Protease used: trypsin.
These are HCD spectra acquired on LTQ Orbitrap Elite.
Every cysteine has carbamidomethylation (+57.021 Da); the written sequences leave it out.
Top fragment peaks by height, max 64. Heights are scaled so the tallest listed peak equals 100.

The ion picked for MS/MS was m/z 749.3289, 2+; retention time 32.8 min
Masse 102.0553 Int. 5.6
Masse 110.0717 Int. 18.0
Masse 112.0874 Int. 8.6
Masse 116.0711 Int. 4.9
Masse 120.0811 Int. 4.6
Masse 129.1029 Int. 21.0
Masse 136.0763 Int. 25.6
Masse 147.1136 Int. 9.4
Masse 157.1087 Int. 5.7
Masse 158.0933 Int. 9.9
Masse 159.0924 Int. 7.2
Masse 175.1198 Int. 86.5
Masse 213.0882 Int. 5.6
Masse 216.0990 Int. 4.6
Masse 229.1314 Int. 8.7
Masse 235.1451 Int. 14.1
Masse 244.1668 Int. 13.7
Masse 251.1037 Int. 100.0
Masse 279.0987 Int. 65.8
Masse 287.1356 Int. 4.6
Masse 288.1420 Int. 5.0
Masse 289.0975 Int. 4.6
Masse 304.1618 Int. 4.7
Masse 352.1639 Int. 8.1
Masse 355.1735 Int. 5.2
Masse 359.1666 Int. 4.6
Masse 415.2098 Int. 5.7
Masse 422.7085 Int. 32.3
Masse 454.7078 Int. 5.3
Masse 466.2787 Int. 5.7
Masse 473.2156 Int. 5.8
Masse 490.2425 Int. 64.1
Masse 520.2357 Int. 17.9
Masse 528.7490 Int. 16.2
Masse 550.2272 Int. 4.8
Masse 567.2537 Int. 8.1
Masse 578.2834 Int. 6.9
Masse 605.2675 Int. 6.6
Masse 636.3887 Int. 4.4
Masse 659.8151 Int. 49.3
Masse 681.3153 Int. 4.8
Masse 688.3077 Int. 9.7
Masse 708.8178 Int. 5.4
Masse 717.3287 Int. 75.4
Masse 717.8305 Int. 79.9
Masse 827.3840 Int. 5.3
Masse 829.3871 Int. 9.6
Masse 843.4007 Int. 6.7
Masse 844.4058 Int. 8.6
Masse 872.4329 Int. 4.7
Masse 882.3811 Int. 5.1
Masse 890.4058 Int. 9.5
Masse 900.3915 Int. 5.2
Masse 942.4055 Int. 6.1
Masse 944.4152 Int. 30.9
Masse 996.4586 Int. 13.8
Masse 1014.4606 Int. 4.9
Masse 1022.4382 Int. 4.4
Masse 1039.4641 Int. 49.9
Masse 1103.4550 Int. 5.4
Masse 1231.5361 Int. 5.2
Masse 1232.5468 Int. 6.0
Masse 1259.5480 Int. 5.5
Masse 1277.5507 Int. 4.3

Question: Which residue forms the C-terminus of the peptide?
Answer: R, that is, arginine.

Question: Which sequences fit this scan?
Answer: DYVPDRM[Oxidation]DWER (99%)

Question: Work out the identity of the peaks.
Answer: a2 at 251.1037; y1 at 175.1198; precursor-CH4SO++ 13C at 717.8305; precursor-CH4SO++ at 717.3287; b2 at 279.0987; y3 at 490.2425; y6-CH4SO++ at 422.7085; b8-CH4SO at 944.4152; imm(Y) at 136.0763; y1-NH3 at 158.0933; y5-CH4SO at 688.3077; b7-CH4SO at 829.3871; imm(R-NH3) at 112.0874; y6-CH4SO at 844.4058; imm(W) at 159.0924; y4 at 605.2675; y3-NH3 at 473.2156; y1-H2O at 157.1087; imm(E) at 102.0553; y8-NH3 at 1103.4550; y6++ at 454.7078; y2 at 304.1618; y2-NH3 at 287.1356

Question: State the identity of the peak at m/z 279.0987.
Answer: At m/z 279.0987 the ion is b2, which denotes the first 2 residues (DY), charge 1+.

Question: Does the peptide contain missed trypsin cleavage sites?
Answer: 1, located after R6.

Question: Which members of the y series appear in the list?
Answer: y1, y2, y3, y4 and y6.